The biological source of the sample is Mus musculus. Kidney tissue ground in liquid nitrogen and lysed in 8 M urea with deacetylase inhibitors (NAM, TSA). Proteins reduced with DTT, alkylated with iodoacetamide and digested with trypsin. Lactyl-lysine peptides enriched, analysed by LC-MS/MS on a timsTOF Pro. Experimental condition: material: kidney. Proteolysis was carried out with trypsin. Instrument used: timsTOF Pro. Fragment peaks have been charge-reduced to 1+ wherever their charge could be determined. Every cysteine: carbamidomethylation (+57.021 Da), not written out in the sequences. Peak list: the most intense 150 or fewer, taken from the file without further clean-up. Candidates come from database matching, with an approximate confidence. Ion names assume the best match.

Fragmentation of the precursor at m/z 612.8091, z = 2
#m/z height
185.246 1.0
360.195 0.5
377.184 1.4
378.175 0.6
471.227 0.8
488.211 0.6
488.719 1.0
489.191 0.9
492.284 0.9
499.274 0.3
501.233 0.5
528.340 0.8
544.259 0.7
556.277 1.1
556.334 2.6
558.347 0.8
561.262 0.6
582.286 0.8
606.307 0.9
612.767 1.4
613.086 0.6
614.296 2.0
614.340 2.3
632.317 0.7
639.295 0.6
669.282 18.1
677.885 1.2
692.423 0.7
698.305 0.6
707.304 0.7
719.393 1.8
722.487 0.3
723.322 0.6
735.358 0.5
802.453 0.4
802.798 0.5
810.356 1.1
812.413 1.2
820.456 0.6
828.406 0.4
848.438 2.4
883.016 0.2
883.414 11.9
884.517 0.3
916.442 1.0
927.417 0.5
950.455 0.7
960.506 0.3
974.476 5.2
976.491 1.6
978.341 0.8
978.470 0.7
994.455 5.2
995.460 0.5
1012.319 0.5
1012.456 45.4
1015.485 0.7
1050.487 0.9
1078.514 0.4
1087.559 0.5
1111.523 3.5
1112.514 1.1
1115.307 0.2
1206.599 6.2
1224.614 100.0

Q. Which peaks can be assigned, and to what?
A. y_4-18 at 488.211 | y_4-17 at 489.191 | a_4 at 528.340 | b_4 at 556.334 | y_5 at 669.282 | b_5 at 719.393 | b_6 at 848.438 | y_6 at 883.414 | y_7-18 at 994.455 | y_7-18 M+1 at 995.460 | y_7 at 1012.456 | b_8 at 1050.487 | y_8 at 1111.523 | parent at 1224.614

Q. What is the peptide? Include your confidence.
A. LVEK(+86.04)YESDR
Conf.: 0.90